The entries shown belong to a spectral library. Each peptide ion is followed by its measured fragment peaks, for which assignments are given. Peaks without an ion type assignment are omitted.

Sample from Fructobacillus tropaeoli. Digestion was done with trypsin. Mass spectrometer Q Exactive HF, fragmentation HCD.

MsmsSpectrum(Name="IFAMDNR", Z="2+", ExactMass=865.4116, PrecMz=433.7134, m_z=[86.097,87.056,88.040,112.087,120.081,158.092,175.090,175.119,191.118,203.086,219.113,233.165,261.159,272.135,289.162,332.196,387.162,404.189,535.229,589.243,606.266,753.335], y=[100,1,1,1,43,2,1,6,3,1,2,30,9,6,33,1,2,3,5,1,29,7], label=["immonium L/I","immonium N","immonium D","immonium R-NH3","immonium F","y1-NH3","internal AM-CO","y1","internal FA-CO","internal AM","internal FA","a2","b2","y2-NH3","y2","b3","y3-NH3","y3","y4","y5-NH3","y5","y6"])
Confidence: very high

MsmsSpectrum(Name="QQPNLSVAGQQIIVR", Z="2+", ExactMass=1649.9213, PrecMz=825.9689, m_z=[70.066,72.081,84.045,86.097,101.071,175.119,228.134,229.127,239.114,240.097,257.124,274.188,325.187,387.273,412.218,450.208,451.191,500.358,564.280,756.472,813.494,884.535], y=[64,100,18,46,38,17,7,5,51,31,41,12,27,14,13,3,10,4,10,3,9,5], label=["immonium P","immonium V","immonium Q-NH3","immonium L/I","a1","y1","internal VAG","a2","b2-H2O","b2-NH3","b2","y2","internal PNL","y3","internal PNLS","b4-H2O","b4-NH3","y4","b5-NH3","y6","y7","y8"])
Confidence: very high